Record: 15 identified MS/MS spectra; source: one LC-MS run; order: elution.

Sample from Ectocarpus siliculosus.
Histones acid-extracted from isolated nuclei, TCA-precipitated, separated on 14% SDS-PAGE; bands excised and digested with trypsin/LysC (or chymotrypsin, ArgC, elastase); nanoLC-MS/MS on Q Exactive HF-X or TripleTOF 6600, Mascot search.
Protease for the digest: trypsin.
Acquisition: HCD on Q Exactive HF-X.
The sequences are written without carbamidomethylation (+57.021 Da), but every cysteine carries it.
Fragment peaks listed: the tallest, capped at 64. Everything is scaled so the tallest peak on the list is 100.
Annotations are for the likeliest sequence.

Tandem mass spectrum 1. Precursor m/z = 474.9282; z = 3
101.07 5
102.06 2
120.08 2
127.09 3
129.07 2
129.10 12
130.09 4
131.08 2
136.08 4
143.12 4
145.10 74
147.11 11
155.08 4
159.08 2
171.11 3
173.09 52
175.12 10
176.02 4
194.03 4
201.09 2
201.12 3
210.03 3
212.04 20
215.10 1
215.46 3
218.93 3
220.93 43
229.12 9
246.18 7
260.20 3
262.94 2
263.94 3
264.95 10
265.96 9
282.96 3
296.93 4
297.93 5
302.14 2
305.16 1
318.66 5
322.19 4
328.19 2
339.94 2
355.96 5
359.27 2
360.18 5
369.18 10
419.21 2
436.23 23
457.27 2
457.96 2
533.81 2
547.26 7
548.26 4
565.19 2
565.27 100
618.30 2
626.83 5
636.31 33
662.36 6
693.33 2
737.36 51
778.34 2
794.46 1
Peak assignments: 147.11 y_1+ +K, 131.08 y_2++ +N, 794.46 y_6+, 533.81 y_9++ +SGK, 626.83 y_11++ +GE, 662.36 y_12++ +A, 171.11 b_2+ +VA, 129.10 y_1-H2O+, 130.09 y_1-NH3+, 143.12 a_2+, 102.06 imm(E), 136.08 imm(Y)
Match: VAGESGKLTRYNK
Chance of being right: 0.90
Not ruled out: -
Chemical formula: C61H103N19O20

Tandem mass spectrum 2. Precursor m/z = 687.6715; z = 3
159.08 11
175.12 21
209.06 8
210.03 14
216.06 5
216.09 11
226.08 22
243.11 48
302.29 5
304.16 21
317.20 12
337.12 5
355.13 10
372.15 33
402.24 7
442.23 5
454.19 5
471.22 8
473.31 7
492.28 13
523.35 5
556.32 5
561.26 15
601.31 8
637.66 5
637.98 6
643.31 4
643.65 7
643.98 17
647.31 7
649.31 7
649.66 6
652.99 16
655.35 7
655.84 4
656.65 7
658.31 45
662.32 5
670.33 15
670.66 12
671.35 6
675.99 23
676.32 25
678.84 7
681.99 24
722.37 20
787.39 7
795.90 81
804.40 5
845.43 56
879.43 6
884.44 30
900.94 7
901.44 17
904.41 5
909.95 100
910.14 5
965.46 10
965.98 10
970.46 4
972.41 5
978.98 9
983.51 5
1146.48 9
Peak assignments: 175.12 y_1+ +R, 304.16 y_2+ +E, 561.26 y_4+ +QE, 658.31 y_10++, 722.37 y_11++ +K, 795.90 y_12++ +F, 845.43 y_13++ +V, 909.95 y_14++ +E, 649.66 y_15+++ +Q, 243.11 b_2+ +NQ, 372.15 b_3+ +E, 471.22 b_4+ +V, 879.43 b_14++, 649.31 y_10-H2O++, 787.39 y_12-NH3++, 900.94 y_14-H2O++, 901.44 y_14-NH3++, 965.46 y_15-NH3++, 226.08 b_2-NH3+, 355.13 b_3-NH3+, 454.19 b_4-NH3+, 681.99 precursor-NH3+++
Match: NQEVFKPREEKDQEER
Chance of being right: 0.99
Not ruled out: -
Chemical formula: C86H137N27O32

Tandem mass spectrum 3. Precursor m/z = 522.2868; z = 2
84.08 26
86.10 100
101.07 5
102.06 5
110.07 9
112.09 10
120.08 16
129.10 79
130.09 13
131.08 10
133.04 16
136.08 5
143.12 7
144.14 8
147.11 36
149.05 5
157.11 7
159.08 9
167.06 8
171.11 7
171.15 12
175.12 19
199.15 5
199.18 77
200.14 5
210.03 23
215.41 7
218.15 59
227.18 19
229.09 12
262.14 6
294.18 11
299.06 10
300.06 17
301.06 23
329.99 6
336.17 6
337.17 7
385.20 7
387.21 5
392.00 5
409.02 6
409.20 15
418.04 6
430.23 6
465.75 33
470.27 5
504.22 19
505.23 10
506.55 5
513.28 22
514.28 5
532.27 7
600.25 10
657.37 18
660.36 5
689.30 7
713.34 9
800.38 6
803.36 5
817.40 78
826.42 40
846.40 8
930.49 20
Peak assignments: 147.11 y_1+ +K, 218.15 y_2+ +A, 430.23 y_4+ +PD, 657.37 y_6+ +AR, 817.40 y_7+ +C, 409.20 y_7++, 930.49 y_8+ +L, 465.75 y_8++, 227.18 b_2+ +IL, 387.21 b_3+ +C, 826.42 b_7+, 129.10 y_1-H2O+, 130.09 y_1-NH3+, 200.14 y_2-H2O+, 199.18 a_2+, 513.28 precursor-H2O++, 84.08 imm(K-NH3), 86.10 imm(L/I), 112.09 imm(R-NH3), 133.04 imm(C(cam))
Match: ILCARPDAK
Chance of being right: 0.99
Not ruled out: -
Chemical formula: C44H78N14O13S

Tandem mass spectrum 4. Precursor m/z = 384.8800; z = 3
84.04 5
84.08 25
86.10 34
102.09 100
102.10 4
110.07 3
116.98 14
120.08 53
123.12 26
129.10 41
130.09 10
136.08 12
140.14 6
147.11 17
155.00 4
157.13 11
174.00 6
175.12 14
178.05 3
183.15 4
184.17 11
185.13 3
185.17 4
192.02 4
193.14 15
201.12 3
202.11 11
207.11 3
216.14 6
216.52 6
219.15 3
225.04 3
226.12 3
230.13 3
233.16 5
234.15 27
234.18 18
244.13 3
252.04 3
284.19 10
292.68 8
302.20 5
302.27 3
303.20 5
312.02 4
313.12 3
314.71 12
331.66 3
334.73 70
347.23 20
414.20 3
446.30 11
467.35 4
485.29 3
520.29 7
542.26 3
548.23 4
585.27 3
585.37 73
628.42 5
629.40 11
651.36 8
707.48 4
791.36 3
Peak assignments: 147.11 y_1+ +K, 234.15 y_2+ +S, 347.23 y_3+ +L, 446.30 y_4+ +V, 129.10 y_1-H2O+, 130.09 y_1-NH3+, 216.14 y_2-H2O+, 542.26 b_5-H2O+, 84.04 imm(Q-NH3), 84.08 imm(K-NH3), 86.10 imm(L/I), 120.08 imm(F)
Match: TKDQSFVLSK
Chance of being right: 0.90
Not ruled out: -
Chemical formula: C51H85N13O17

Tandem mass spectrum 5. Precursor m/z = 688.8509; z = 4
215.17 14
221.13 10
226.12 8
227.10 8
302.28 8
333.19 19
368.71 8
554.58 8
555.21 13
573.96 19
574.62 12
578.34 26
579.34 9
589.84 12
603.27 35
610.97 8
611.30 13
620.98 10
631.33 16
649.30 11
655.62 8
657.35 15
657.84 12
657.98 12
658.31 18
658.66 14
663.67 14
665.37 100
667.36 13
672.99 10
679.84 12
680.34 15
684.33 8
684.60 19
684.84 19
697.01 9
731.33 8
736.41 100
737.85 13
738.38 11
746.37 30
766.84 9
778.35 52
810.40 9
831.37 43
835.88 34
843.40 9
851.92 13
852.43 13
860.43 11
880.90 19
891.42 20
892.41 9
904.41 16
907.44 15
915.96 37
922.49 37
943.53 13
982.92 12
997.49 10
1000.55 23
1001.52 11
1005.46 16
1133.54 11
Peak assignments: 578.34 y_5+, 665.37 y_6+ +S, 333.19 y_6++, 736.41 y_7+ +A, 368.71 y_7++, 922.49 y_8+ +W, 746.37 y_13++, 810.40 y_14++ +K, 649.30 b_5+, 778.35 b_6+ +E, 891.42 b_7+ +L, 1005.46 b_8+ +N, 1133.54 b_9+ +K, 631.33 b_10++ +K, 851.92 b_14++, 915.96 b_15++ +Q, 610.97 b_15+++, 672.99 b_16+++ +W, 737.85 y_13-NH3++, 843.40 b_14-NH3++, 907.44 b_15-NH3++, 684.60 precursor-NH3++++, 227.10 internal PE, 611.30 b_15+++ 13C
Match: ERESFELNKKPETNQWASGAFKR
Chance of being right: 0.99
Not ruled out: -
Chemical formula: C121H186N36O38

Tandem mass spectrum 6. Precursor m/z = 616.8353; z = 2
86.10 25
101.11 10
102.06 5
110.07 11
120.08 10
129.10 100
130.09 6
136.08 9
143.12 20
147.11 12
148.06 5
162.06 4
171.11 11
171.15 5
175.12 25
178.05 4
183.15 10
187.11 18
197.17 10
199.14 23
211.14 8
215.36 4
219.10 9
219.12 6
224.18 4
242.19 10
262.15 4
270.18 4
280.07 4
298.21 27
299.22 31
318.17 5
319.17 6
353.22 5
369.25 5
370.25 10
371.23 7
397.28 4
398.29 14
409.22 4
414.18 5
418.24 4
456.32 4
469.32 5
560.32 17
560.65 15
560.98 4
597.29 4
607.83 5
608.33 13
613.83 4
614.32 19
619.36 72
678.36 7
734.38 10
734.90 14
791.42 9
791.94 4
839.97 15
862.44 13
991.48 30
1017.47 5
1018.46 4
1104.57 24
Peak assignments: 175.12 y_1+ +R, 262.15 y_2+ +S, 409.22 y_3+ +F, 619.36 y_5+ +PL, 734.38 y_6+ +D, 862.44 y_7+ +Q, 991.48 y_8+ +E, 1104.57 y_9+ +L, 242.19 b_2+ +KL, 371.23 b_3+ +E, 614.32 b_5+ +QD, 224.18 b_2-H2O+, 353.22 b_3-H2O+, 597.29 b_5-NH3+, 101.11 a_1+, 607.83 precursor-H2O++, 608.33 precursor-NH3++, 86.10 imm(L/I), 102.06 imm(E), 120.08 imm(F)
Match: KLEQDPLFSR
Chance of being right: 0.99
Not ruled out: -
Chemical formula: C55H89N15O17

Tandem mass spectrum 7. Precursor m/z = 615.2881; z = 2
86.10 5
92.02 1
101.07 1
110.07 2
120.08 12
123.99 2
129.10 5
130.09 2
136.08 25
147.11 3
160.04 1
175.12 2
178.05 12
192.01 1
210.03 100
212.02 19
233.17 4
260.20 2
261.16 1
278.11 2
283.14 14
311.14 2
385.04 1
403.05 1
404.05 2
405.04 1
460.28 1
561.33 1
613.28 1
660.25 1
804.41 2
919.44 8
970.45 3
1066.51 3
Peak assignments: 147.11 y_1+ +K, 260.20 y_2+ +I, 460.28 y_4+ +AE, 561.33 y_5+ +T, 804.41 y_7+ +DQ, 919.44 y_8+ +D, 1066.51 y_9+ +F, 311.14 b_2+ +YF, 129.10 y_1-H2O+, 130.09 y_1-NH3+, 283.14 a_2+, 86.10 imm(L/I), 101.07 imm(Q), 120.08 imm(F), 136.08 imm(Y)
Match: YFDDQTAEIK
Chance of being right: 0.99
Not ruled out: -
Chemical formula: C55H80N12O20

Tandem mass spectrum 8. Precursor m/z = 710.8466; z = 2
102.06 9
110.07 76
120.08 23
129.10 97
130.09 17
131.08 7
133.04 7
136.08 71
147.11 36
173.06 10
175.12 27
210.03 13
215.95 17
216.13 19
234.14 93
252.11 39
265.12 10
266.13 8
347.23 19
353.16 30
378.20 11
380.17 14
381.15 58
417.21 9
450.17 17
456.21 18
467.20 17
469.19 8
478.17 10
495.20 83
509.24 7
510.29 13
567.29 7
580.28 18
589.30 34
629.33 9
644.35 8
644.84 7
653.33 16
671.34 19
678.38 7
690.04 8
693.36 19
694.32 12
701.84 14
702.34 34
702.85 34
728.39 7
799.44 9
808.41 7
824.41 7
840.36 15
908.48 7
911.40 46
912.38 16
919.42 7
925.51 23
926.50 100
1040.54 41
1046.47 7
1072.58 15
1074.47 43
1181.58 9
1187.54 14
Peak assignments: 147.11 y_1+ +K, 234.14 y_2+ +S, 347.23 y_3+ +I, 510.29 y_4+ +Y, 926.50 y_8+, 1040.54 y_9+ +N, 589.30 y_10++ +H, 653.33 y_12++ +GA, 173.06 b_2+ +DG, 381.15 b_4+ +AH, 495.20 b_5+ +N, 840.36 b_8+ +PTF, 911.40 b_9+ +A, 456.21 b_9++, 1074.47 b_10+ +Y, 1187.54 b_11+ +I, 129.10 y_1-H2O+, 130.09 y_1-NH3+, 216.13 y_2-H2O+, 478.17 b_5-NH3+, 353.16 a_4+, 467.20 a_5+, 1046.47 a_10+, 701.84 precursor-H2O++, 702.34 precursor-NH3++, 252.11 internal HN, 266.13 internal GAH, 380.17 internal GAHN, 417.21 internal PTFA, 580.28 internal PTFAY, 693.36 internal PTFAYI, 110.07 imm(H), 120.08 imm(F), 136.08 imm(Y)
Match: DGAHNPTFAYISK
Chance of being right: 0.99
Not ruled out: -
Chemical formula: C64H93N17O20

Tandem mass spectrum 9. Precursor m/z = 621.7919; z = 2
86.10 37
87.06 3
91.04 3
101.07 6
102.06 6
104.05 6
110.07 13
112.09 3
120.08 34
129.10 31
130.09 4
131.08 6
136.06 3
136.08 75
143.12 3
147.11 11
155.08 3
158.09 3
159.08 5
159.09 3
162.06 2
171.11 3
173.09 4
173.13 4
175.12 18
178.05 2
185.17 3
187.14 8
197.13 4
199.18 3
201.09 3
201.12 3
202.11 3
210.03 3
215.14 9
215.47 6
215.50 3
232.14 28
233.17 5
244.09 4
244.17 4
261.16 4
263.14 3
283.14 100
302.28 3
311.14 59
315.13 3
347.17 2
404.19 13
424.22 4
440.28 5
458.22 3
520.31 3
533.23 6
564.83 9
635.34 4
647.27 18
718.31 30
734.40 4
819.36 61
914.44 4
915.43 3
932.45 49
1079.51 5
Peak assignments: 175.12 y_1+ +R, 232.14 y_2+ +G, 347.17 y_3+ +D, 404.19 y_4+ +G, 533.23 y_5+ +E, 647.27 y_6+ +N, 718.31 y_7+ +A, 819.36 y_8+ +T, 932.45 y_9+ +L, 1079.51 y_10+ +F, 311.14 b_2+ +YF, 424.22 b_3+ +L, 158.09 y_1-NH3+, 914.44 y_9-H2O+, 915.43 y_9-NH3+, 458.22 y_9-NH3++, 283.14 a_2+, 155.08 internal TA-H2O, 173.09 internal TA, 187.14 internal LT-CO, 197.13 internal LT-H2O, 215.14 internal LT, 233.17 internal FL-CO, 244.09 internal NE, 261.16 internal FL, 315.13 internal ANE, 86.10 imm(L/I), 87.06 imm(N), 102.06 imm(E), 112.09 imm(R-NH3), 120.08 imm(F), 136.08 imm(Y)
Match: YFLTANEGDGR
Chance of being right: 0.99
Not ruled out: -
Chemical formula: C54H79N15O19

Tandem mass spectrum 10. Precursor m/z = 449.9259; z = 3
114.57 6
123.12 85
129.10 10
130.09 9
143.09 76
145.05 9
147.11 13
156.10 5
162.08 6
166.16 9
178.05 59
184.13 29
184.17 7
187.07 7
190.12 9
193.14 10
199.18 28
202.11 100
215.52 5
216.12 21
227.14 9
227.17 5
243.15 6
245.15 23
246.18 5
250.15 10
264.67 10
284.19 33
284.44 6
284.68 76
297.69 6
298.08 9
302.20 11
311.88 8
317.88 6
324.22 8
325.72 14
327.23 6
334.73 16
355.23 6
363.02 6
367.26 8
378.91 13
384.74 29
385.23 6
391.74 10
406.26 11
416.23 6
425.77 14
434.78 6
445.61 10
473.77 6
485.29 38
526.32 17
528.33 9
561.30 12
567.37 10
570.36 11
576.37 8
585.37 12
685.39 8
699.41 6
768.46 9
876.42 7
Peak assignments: 147.11 y_1+ +K, 246.18 y_2+ +V, 570.36 y_5+ +PNI, 561.30 y_10++, 227.17 b_2+ +LL, 526.32 b_5+ +GEL, 129.10 y_1-H2O+, 130.09 y_1-NH3+, 199.18 a_2+
Match: LLGELDHPNIVK
Chance of being right: 0.90
Not ruled out: -
Chemical formula: C61H102N16O18

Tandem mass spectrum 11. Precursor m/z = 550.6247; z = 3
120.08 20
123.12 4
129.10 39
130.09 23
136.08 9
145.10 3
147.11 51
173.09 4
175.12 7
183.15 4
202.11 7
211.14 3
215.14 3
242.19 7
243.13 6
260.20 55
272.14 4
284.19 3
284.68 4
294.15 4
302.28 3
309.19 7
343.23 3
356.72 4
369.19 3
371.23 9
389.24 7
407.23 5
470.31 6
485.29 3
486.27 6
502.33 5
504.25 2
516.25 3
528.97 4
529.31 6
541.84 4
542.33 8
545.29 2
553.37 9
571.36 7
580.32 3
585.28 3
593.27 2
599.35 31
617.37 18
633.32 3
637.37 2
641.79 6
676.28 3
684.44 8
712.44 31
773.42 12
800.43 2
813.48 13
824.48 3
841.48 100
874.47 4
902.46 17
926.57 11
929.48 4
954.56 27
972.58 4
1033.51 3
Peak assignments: 147.11 y_1+ +K, 294.15 y_2+ +M[Oxidation], 407.23 y_3+ +L, 617.37 y_5+ +PI, 309.19 y_5++, 470.31 b_4+, 571.36 b_5+ +T, 773.42 b_7+ +SD, 902.46 b_8+ +E, 1033.51 b_9+ +M, 129.10 y_1-H2O+, 130.09 y_1-NH3+, 343.23 y_3-CH4SO+, 553.37 y_5-CH4SO+, 874.47 a_8+
Match: RVTITSDEMPILM[Oxidation]K
Chance of being right: 0.99
Not ruled out: -
Chemical formula: C70H124N18O23S2
Probable co-eluting peptide: RDTLLLELK (2+), giving 260.20 y_2+, 272.14 b_2+, 389.24 y_3+, 486.27 b_4+, 502.33 y_4+, 599.35 b_5+, 712.44 b_6+, 841.48 b_7+, 954.56 b_8+

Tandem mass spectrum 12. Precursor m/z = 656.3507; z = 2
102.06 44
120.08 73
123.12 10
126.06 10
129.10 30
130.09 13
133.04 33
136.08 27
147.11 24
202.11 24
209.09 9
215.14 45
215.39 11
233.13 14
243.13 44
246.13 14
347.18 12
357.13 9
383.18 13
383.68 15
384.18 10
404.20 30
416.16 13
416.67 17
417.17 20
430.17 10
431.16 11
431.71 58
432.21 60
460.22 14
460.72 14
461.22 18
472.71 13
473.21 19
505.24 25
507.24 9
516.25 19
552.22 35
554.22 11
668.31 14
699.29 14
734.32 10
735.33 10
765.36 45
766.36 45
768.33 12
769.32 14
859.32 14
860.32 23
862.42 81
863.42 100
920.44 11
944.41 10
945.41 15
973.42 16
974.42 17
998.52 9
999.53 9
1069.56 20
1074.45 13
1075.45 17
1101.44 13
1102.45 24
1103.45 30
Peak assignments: 147.11 y_1+ +K, 998.52 y_10+, 1069.56 y_11+ +A, 243.13 b_2+ +LE, 129.10 y_1-H2O+, 130.09 y_1-NH3+, 215.14 a_2+, 102.06 imm(E), 120.08 imm(F), 136.08 imm(Y), 999.53 y_10+ 13C
Match: LEAGGAFSYGLVK
Chance of being right: 0.90
Not ruled out: -
Chemical formula: C61H94N14O18

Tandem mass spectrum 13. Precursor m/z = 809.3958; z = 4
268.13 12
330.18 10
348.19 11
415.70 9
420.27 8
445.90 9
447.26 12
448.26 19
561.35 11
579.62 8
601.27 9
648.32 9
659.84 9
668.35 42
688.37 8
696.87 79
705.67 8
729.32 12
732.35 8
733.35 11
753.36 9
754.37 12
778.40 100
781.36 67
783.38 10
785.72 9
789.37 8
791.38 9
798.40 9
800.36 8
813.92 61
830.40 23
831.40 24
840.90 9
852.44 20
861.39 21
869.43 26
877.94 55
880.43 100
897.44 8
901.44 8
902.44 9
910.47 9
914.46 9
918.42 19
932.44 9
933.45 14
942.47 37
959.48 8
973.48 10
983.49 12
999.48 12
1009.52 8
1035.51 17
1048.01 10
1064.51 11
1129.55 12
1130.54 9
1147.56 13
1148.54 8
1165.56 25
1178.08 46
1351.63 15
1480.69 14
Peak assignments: 688.37 y_5+, 914.46 y_7+ +PE, 668.35 y_11++, 445.90 y_11+++, 696.87 y_12++ +G, 778.40 y_13++ +Y, 813.92 y_14++ +A, 877.94 y_15++ +Q, 942.47 y_16++ +E, 1035.51 y_17++ +W, 1129.55 y_19++ +ST, 753.36 y_19+++, 1178.08 y_20++ +P, 785.72 y_20+++, 781.36 b_6+, 880.43 b_7+ +V, 1064.51 b_9+ +PS, 1165.56 b_10+ +T, 1351.63 b_11+ +W, 1480.69 b_12+ +E, 897.44 y_7-NH3+, 659.84 y_11-NH3++, 869.43 y_15-NH3++, 933.45 y_16-H2O++, 959.48 b_8-H2O+, 1147.56 b_10-H2O+, 1148.54 b_10-NH3+, 852.44 a_7+, 601.27 internal PSTWE, 729.32 internal PSTWEQ
Match: SRFFNEVPSTWEQAYGPPNLPEVERER
Chance of being right: 0.99
Not ruled out: -
Chemical formula: C145H212N40O45

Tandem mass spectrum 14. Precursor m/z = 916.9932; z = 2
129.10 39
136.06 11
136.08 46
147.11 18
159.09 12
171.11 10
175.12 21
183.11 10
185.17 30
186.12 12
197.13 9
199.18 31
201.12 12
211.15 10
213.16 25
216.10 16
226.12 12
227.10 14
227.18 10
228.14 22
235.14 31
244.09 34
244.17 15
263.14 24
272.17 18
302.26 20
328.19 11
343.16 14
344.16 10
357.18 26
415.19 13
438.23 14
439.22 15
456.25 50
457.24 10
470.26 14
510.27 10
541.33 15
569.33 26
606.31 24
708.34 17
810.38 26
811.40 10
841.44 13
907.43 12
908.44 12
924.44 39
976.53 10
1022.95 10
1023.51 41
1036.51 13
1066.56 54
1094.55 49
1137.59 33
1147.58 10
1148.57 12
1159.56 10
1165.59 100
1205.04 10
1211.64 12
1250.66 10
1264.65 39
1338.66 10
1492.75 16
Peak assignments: 147.11 y_1+ +K, 606.31 y_6+, 924.44 y_9+ +NGF, 1023.51 y_10+ +V, 1094.55 y_11+ +A, 1165.59 y_12+ +A, 1264.65 y_13+ +V, 213.16 b_2+ +LV, 456.25 b_4+ +QD, 569.33 b_5+ +L, 129.10 y_1-H2O+, 907.43 y_9-NH3+, 1147.58 y_12-H2O+, 1148.57 y_12-NH3+, 438.23 b_4-H2O+, 439.22 b_4-NH3+, 185.17 a_2+, 541.33 a_5+, 171.11 internal VA, 183.11 internal VT-H2O, 201.12 internal VT, 216.10 internal QD-CO, 228.14 internal VQ, 244.09 internal QD, 328.19 internal DLV, 343.16 internal VQD, 357.18 internal QDL
Match: LVQDLVAAVNGFGSDVTK
Chance of being right: 0.99
Not ruled out: -
Chemical formula: C81H133N21O27

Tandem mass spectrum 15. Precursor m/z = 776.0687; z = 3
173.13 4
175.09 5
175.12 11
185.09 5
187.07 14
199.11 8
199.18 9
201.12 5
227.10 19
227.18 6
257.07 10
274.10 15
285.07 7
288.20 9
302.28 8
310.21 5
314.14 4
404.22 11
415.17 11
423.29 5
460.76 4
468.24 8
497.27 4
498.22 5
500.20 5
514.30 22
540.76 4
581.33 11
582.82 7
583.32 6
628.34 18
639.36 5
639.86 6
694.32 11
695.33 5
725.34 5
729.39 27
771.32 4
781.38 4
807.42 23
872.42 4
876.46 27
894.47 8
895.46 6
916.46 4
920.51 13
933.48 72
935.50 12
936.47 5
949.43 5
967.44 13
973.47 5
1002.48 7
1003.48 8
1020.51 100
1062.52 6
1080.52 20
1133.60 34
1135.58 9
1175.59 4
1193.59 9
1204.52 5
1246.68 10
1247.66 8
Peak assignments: 175.12 y_1+ +R, 288.20 y_2+ +L, 514.30 y_4+ +PE, 628.34 y_5+ +N, 729.39 y_6+ +T, 876.46 y_7+ +F, 933.48 y_8+ +G, 1020.51 y_9+ +S, 1133.60 y_10+ +I, 1246.68 y_11+ +L, 187.07 b_2+ +DA, 274.10 b_3+ +S, 500.20 b_5+ +PE, 771.32 b_8+ +PSS, 967.44 b_10+ +PV, 1080.52 b_11+ +I, 497.27 y_4-NH3+, 916.46 y_8-NH3+, 1003.48 y_9-NH3+, 949.43 b_10-H2O+, 1062.52 b_11-H2O+, 1175.59 b_12-H2O+, 173.13 internal IS-CO, 185.09 internal SP, 199.11 internal PE-CO, 199.18 internal IL-CO, 201.12 internal IS, 227.10 internal PE, 227.18 internal IL, 310.21 internal PVI, 314.14 internal SPE, 468.24 internal PSSPV, 498.22 internal PEPSS, 581.33 internal PSSPVI
Match: DASPEPSSPVILISGFTNPELR
Chance of being right: 0.99
Not ruled out: -
Chemical formula: C103H164N26O35